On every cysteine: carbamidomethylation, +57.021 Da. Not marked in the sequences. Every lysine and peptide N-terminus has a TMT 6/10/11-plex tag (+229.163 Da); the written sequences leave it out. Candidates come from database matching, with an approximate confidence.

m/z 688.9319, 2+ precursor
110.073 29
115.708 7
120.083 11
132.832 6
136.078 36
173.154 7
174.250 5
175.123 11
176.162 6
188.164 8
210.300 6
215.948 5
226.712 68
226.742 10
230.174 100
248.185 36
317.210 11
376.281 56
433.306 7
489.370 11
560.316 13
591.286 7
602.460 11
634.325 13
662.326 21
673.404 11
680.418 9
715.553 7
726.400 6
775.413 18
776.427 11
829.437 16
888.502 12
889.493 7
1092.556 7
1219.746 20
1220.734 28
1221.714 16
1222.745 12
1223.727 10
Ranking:
- SCNALLLK (confidence 99%)
PTMs: only the fixed ones; Formula: C55[13C]8H111N13[15N]2O16S; Precursor mass error: +16.7 ppm; Bond coverage: 6 of 7; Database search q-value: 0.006; Order not shown by the fragments: C2-N3
Peak labels:
376.281	y1 +K
489.370	y2 +L
602.460	y3 +L
715.553	y4 +L
317.210	b1 +S
591.286	b3 +CN
662.326	b4 +A
775.413	b5 +L
888.502	b6 +L
634.325	a4
680.418	p-NH3^2
230.174	cleaved tag
776.427	b5+i
889.493	b6+i

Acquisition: The sample was prepared from Arabidopsis thaliana. The digestion used trypsin. Acquisition details: instrument Q Exactive, fragmentation HCD.